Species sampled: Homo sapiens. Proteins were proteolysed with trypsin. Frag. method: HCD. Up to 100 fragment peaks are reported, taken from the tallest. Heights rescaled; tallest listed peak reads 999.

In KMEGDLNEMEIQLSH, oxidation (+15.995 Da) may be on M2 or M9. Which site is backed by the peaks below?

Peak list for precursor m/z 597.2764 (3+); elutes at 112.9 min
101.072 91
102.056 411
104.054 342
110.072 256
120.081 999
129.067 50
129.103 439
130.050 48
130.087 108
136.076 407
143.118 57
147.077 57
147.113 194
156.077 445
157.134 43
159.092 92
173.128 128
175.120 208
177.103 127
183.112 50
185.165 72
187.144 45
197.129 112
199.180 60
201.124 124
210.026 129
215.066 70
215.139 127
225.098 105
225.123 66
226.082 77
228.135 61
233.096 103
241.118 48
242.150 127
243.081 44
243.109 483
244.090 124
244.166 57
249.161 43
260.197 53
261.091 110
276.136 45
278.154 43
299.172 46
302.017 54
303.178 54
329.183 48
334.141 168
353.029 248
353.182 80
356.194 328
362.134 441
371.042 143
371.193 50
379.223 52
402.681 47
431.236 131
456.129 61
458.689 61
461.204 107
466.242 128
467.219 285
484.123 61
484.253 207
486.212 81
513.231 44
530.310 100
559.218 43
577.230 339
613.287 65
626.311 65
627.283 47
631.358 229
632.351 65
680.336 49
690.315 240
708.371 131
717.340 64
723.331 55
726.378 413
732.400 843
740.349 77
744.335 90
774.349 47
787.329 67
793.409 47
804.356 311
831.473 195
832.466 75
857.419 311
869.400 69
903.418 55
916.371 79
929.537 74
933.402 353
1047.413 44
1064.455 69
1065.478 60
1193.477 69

The peptide is KM(ox)EGDLNEMEIQLSH; the site is M2. The modification must be on M2, not on M9, to fit b5 at 577.230, b7 at 804.356 and b8 at 933.402.

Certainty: 99%
Peak identities: y1 = 156.077, y2 = 243.109, y3 = 356.194, y4 = 484.253, y5(2+) = 299.172, y6 = 726.378, y7 = 857.419, b2 = 276.136, b5 = 577.230, b6 = 690.315, b7 = 804.356, b7(2+) = 402.681, b8 = 933.402, b10 = 1193.477, b13(2+) = 774.349, y2-H2O = 225.098, y4-H2O = 466.242, y4-NH3 = 467.219, y6-H2O = 708.371, b5-CH4SO = 513.231, b5-H2O = 559.218, b6-CH4SO = 626.311, b7-NH3 = 787.329, b8-CH4SO = 869.400, b8-NH3 = 916.371, b8-NH3(2+) = 458.689, b9-NH3 = 1047.413, internal QLS = 329.183, internal EIQ-H2O = 353.182, internal EIQ = 371.193, Imm-Q = 101.072, Imm-E = 102.056, Imm-M = 104.054, Imm-H = 110.072